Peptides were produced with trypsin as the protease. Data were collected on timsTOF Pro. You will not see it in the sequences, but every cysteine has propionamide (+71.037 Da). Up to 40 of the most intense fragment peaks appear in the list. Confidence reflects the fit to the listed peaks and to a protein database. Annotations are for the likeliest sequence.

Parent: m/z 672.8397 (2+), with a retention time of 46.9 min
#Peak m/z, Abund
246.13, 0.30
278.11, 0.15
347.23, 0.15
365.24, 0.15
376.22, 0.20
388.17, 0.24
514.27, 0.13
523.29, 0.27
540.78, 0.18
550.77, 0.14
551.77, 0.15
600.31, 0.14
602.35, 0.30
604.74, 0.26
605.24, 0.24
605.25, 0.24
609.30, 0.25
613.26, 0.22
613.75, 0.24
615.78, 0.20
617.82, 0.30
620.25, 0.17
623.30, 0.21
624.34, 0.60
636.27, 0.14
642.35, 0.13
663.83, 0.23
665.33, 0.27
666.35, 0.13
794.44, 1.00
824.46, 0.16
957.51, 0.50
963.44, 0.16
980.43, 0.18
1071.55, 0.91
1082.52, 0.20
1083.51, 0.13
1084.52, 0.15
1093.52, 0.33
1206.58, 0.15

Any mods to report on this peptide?
No, none to report.

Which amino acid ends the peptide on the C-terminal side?
That is lysine (K).

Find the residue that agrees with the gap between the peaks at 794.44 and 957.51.
The residue mass of tyrosine (Y) is 163.06, which matches the gap of 163.07.

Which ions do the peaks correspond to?
y7 794.44
y9 1071.55
y5 624.34
y8 957.51
a2 246.13
y4 523.29
b3 388.17
p-18^2 663.83
y10^2 623.30
y3 376.22
internal-NY 278.11

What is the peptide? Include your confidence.
VCNYGLTFTQK
Chance of being right: 0.99

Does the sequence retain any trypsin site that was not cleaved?
The peptide contains none.

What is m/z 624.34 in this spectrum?
The peak at m/z 624.34 is the ion y5, which here means the last 5 residues (TFTQK), charge 1+.

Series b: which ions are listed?
b3.